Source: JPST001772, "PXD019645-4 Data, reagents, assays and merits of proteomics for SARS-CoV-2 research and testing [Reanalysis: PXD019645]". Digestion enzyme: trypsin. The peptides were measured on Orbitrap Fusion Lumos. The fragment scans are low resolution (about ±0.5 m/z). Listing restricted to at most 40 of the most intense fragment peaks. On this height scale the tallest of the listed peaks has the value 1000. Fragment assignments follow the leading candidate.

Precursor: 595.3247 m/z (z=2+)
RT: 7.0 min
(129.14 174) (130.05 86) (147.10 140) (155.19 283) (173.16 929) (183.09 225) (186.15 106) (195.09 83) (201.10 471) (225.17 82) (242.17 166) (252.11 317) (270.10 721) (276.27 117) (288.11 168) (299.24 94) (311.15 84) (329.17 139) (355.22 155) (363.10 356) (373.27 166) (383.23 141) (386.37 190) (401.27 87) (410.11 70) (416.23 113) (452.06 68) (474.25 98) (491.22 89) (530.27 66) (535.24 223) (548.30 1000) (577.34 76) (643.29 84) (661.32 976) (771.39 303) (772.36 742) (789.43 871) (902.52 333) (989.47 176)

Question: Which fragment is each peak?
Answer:
mz,ion
548.30,y5
661.32,y6
173.16,a2
789.43,y7
772.36,y7-NH3
270.10,b3-H2O
201.10,b2
363.10,y3
902.52,y8
183.09,b2-H2O
386.37,y7-H2O 2+
989.47,y9
129.14,y1-H2O
288.11,b3
373.27,a4
383.23,b4-H2O
147.10,y1
276.27,y2
474.25,y4-NH3
491.22,y4
401.27,b4
643.29,y6-H2O
452.06,y8 2+
530.27,y5-H2O

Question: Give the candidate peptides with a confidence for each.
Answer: LSSIQLGQSEK [confident, 99%]

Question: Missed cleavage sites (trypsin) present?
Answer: The peptide contains none.